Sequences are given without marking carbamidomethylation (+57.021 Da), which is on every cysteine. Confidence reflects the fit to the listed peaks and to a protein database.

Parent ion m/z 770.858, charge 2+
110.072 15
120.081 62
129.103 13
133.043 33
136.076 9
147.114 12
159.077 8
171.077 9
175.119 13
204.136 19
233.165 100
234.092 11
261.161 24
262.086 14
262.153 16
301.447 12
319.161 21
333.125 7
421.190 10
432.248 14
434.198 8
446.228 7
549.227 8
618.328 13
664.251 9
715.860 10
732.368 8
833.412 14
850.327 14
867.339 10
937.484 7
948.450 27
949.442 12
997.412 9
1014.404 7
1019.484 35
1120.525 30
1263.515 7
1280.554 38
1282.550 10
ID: FICTADTNWLDGK
Posterior probability: 99%
Calculated mass: 1539.7028 Da
Explained intensity: 73%
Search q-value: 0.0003
Source protein: Peptidyl-prolyl cis-trans isomerase (ppiab, Q6PC53)
Residues: 113-125
Species: Danio rerio
Order not shown by the fragments: F1-I2
Assignments: 120.081 = F immonium; 129.103 = y1-H2O; 133.043 = C(cam) immonium; 147.114 = y1; 204.136 = y2; 233.165 = a2; 234.092 = internal-CT-CO; 261.161 = b2; 262.086 = internal-CT; 319.161 = y3; 333.125 = internal-CTA; 421.190 = b3; 432.248 = y4; 618.328 = y5; 732.368 = y6; 833.412 = y7; 948.450 = y8; 1019.484 = y9; 1120.525 = y10; 1263.515 = y11-NH3; 1280.554 = y11

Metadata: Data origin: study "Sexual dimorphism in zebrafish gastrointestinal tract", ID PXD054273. Sample from Danio rerio. The sample: material: gastrointestinal tract. The peptides come from proteins digested with trypsin. Fragmentation was carried out by HCD, with Q Exactive HF as the instrument.